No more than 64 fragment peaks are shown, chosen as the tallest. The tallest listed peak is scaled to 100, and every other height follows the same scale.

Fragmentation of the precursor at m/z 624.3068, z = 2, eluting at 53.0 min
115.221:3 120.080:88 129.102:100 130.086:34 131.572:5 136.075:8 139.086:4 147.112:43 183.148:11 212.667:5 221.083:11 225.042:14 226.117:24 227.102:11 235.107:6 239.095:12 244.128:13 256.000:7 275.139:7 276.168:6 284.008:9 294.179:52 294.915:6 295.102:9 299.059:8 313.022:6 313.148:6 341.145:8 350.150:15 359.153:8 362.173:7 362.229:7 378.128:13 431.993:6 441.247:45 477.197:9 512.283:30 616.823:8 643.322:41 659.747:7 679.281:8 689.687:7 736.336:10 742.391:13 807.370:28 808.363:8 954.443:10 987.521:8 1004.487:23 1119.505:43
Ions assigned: y1 +K at 147.112, y2 +F at 294.179, y3 +F at 441.247, y4 +A at 512.283, y5 +M at 643.322, y6 +V at 742.391, y8 +DF at 1004.487, y9 +D at 1119.505, b2 +KD at 244.128, b3 +D at 359.153, b6 +FVM at 736.336, b7 +A at 807.370, b8 +F at 954.443, y1-H2O at 129.102, y1-NH3 at 130.086, y2-H2O at 276.168, b2-H2O at 226.117, b2-NH3 at 227.102, b3-H2O at 341.145, int. MAF at 350.150, int. DDF at 378.128, int. DDFV at 477.197, F immonium at 120.080
Putative peptide: KDDFVMAFFK
Confidence in the match: 0.99
Molecular formula: C60H86N12O15S
Error: -5.3 ppm
Bond coverage: 9 of 9
Protein match: Cilia- and flagella-associated protein 300 (CFAP300, Q9BRQ4)
Order taken from the database: none

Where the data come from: This sample is of Homo sapiens origin. Digested with trypsin. Fragment ions were generated by HCD.